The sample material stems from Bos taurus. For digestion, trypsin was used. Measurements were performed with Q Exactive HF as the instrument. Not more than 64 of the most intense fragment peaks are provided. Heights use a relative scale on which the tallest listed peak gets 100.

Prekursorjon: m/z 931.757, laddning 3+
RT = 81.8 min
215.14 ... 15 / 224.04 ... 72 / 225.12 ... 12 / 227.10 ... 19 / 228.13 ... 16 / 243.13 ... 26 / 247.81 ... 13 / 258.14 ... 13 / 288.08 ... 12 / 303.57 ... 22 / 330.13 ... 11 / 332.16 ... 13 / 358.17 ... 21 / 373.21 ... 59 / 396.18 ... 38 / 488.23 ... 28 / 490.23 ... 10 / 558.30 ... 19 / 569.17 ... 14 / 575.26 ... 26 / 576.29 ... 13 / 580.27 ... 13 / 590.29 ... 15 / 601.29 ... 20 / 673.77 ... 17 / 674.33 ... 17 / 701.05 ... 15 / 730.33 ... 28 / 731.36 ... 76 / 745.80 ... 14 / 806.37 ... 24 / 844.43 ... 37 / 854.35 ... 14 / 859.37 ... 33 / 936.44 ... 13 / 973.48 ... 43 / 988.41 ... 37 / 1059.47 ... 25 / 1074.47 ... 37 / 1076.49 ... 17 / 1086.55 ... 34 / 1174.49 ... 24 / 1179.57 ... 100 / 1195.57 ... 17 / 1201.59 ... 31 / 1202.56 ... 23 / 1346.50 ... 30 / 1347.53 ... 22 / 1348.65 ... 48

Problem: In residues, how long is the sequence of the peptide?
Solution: 25 residues long.

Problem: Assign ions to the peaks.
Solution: {"int(EI-CO)": 215.14, "int(EI-H2O)": 225.12, "int(PE)": 227.10, "int(EI)": 243.13, "y(2)-H2O+": 258.14, "int(N[+0.9840]GD)": 288.08, "int(EEA)": 330.13, "y(3)+": 373.21, "y(4)+": 488.23, "y(5)+": 575.26, "b(5)+": 601.29, "b(12)++": 673.77, "y(6)+": 674.33, "b(6)+": 730.33, "y(7)+": 731.36, "y(8)+": 844.43, "b(15)++": 854.35, "b(7)+": 859.37, "y(9)+": 973.48, "b(8)+": 988.41, "b(9)+": 1059.47, "y(10)+": 1086.55, "b(10)+": 1174.49, "y(11)+": 1201.59, "b(12)+": 1346.50, "y(12)+": 1348.65}

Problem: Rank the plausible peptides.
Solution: SRDEIEEEAN[+0.9840]GDVFDIEIGVSDPEK
Estimated confidence: 98%

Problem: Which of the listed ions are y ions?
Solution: y3, y4, y5, y6, y7, y8, y9, y10, y11 and y12.

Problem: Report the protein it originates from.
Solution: Sorting nexin-2 (SNX2, Q2TBW7), residues 127 to 151.

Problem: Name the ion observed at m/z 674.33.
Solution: m/z: 674.33 | Ion: y(6)+ | Description: the last 6 residues (VSDPEK), charge 1+

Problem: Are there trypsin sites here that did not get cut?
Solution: 1 found, after R2.